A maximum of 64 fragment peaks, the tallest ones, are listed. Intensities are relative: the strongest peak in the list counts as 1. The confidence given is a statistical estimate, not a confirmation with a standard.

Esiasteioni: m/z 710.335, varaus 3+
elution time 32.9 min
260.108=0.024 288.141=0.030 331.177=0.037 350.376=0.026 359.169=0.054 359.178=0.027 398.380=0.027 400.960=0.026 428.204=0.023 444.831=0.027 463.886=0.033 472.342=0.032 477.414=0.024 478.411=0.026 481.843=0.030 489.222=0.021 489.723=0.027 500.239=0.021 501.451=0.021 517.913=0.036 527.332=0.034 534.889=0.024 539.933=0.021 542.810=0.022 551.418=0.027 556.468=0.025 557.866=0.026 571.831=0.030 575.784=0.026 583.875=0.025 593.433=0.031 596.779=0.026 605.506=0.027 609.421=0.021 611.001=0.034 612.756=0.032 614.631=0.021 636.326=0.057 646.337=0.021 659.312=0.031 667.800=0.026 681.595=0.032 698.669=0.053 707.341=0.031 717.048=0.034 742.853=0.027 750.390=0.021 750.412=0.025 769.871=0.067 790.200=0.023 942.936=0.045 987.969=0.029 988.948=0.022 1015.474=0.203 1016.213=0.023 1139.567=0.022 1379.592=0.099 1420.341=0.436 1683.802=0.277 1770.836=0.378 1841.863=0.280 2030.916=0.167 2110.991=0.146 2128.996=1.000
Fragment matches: [(2128.996, "precursor"), (1770.836, "y16"), (1841.863, "y17"), (1683.802, "y15"), (1015.474, "y19(2+)"), (636.326, "y6"), (612.756, "b11(2+)"), (288.141, "b3"), (359.178, "b4"), (260.108, "int. GMA"), (428.204, "b5-H2O"), (614.631, "y17(3+)")]
Top hit: VGMASFDMNRDGVISTAETK
How sure: 90%
Modifications: none
Theoretical neutral mass: 2127.9929 Da
Order taken from the database: G2-M3, F6-D11, G12-I14, S15-K20

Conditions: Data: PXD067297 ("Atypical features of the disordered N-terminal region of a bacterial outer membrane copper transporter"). This sample is of Caulobacter vibrioides NA1000 origin. Sample conditions: strain: NA1000; medium: PYE. The peptides result from digestion with trypsin. Spectra from timsTOF Pro.